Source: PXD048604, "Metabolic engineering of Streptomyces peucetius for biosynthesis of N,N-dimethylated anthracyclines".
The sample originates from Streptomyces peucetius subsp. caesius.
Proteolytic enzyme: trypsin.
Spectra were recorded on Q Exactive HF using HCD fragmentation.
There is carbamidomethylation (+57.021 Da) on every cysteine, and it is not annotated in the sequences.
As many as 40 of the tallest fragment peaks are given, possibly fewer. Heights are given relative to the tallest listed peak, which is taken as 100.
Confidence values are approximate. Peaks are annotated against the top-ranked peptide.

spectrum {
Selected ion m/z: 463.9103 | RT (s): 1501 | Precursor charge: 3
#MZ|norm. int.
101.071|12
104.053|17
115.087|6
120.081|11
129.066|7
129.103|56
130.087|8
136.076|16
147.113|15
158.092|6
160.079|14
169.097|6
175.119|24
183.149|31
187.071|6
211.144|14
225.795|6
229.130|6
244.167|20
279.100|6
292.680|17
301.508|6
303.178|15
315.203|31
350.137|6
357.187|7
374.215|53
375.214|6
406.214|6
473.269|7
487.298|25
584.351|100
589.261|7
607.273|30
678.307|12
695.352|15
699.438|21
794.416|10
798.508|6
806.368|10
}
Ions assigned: 101.071 Imm-Q; 129.066 int(AG); 136.076 Imm-Y; 158.092 y1-17; 175.119 y1; 183.149 int(PL-28); 187.071 int(AD); 211.144 int(PL); 229.130 y2-17; 292.680 y6^2; 303.178 y3; 350.137 int(YAD); 357.187 y4-17; 374.215 y4; 487.298 y5; 584.351 y6; 589.261 b5-18; 607.273 b5; 678.307 b6; 806.368 b7
Peptide candidates:
1. KEYADAQPLAGAR (confidence 99%)
Mods: none
Theoretical neutral mass: 1388.7048 Da
Intensity explained: 60%
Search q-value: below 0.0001
Observed mass: 1388.709 Da
Probably co-isolated: KVLISAPAK/2 at m/z 463.81, with 147.113 y1; 315.203 y3; 473.269 y5; 699.438 y7; 798.508 y8